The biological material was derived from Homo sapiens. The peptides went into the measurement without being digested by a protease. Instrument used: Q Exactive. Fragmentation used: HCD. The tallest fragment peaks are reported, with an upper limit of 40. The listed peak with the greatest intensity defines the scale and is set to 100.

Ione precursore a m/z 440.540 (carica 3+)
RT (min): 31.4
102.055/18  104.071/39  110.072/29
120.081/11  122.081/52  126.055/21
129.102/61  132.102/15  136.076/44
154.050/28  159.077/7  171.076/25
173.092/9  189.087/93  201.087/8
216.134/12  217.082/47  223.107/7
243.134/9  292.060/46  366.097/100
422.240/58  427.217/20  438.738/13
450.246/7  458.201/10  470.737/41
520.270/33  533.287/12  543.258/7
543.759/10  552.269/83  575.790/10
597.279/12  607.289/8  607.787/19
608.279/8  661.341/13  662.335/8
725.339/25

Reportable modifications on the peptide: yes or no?
Yes, the peptide bears oxidation on M7.

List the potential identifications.
SEYSKQM[Oxidation]QRF
Match probability: 99%

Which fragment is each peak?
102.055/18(E immonium)  104.071/39(n/a)  110.072/29(n/a)
120.081/11(F immonium)  122.081/52(n/a)  126.055/21(n/a)
129.102/61(n/a)  132.102/15(n/a)  136.076/44(Y immonium)
154.050/28(n/a)  159.077/7(n/a)  171.076/25(n/a)
173.092/9(n/a)  189.087/93(a2)  201.087/8(n/a)
216.134/12(n/a)  217.082/47(b2)  223.107/7(n/a)
243.134/9(n/a)  292.060/46(n/a)  366.097/100(n/a)
422.240/58(n/a)  427.217/20(y6^2+)  438.738/13(y7-CH4SO^2+)
450.246/7(y3)  458.201/10(n/a)  470.737/41(y7^2+)
520.270/33(y8-CH4SO^2+)  533.287/12(y4-CH4SO)  543.258/7(y8-H2O^2+)
543.759/10(y8-NH3^2+)  552.269/83(y8^2+)  575.790/10(n/a)
597.279/12(y4)  607.289/8(n/a)  607.787/19(y9-H2O^2+)
608.279/8(y9-NH3^2+)  661.341/13(y5-CH4SO)  662.335/8(n/a)
725.339/25(y5)

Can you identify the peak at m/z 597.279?
m/z 597.279 represents y4, namely the last 4 residues (MQRF), charge 1+.